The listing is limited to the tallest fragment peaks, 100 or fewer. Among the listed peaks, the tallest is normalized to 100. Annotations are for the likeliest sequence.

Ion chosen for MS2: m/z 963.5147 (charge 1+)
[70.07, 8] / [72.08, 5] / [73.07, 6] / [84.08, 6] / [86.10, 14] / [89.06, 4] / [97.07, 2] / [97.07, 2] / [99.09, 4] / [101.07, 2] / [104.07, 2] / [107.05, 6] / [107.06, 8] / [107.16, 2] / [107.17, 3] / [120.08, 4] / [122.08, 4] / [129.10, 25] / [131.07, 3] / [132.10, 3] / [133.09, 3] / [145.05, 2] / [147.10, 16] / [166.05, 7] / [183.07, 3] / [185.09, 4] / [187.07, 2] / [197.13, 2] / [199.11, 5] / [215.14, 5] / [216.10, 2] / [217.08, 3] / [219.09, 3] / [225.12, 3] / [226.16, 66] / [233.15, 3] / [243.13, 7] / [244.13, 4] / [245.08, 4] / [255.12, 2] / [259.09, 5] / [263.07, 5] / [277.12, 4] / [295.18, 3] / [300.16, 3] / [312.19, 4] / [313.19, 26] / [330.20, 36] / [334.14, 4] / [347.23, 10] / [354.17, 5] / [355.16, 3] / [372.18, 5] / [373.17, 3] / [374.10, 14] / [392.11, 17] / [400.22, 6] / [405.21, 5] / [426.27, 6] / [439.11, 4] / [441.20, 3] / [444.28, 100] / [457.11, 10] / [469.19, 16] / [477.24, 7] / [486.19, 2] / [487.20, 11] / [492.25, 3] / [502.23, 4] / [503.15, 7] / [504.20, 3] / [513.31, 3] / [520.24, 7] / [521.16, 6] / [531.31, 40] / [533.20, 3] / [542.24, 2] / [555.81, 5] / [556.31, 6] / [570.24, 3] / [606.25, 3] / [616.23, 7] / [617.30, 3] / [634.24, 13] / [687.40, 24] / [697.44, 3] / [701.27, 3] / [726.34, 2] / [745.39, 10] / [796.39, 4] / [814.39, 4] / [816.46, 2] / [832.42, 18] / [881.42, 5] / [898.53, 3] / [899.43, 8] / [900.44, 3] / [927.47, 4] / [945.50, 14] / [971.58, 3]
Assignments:
mz,ion
132.10,y1 +L
347.23,y3 +KS
444.28,y4 +P
531.31,y5 +S
687.40,y7 +GV
816.46,y8 +E
277.12,b2 +FE
334.14,b3 +G
520.24,b5 +VS
617.30,b6 +P
745.39,b7 +K
832.42,b8 +S
426.27,y4-H2O
513.31,y5-H2O
502.23,b5-H2O
492.25,a5
945.50,prec-H2O
244.13,int. GVS
295.18,int. SPK-H2O
313.19,int. SPK
373.17,int. EGVS
400.22,int. SPKS
70.07,P immonium
72.08,V immonium
84.08,K-NH3 immonium
86.10,L/I immonium
120.08,F immonium
Plausible peptides:
1. FEGVSPKSL (high, 99%)
Mods: none
Monoisotopic mass: 962.5073 Da
Bonds covered: 8 of 8
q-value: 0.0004
Observed mass: 962.507 Da
Order not fixed by the main ion series: none

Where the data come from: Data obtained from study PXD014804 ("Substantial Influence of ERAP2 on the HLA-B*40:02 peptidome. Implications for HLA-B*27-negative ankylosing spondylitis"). The sample derives from Homo sapiens. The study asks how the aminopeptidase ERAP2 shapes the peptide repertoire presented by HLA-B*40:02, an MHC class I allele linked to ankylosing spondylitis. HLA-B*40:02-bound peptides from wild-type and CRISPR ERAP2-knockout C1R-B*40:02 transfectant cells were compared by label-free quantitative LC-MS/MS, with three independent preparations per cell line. Recorded for this sample: strain: HMy2.C1R transfected with HLA-B*40:02; material: B lymphoblastoid cells; extract: HLA class I-bound peptides (W6/32 immunoaffinity, acid elution). Note that the peptides were measured with no protease digestion. The instrument in this experiment was Q Exactive; ions were fragmented by HCD.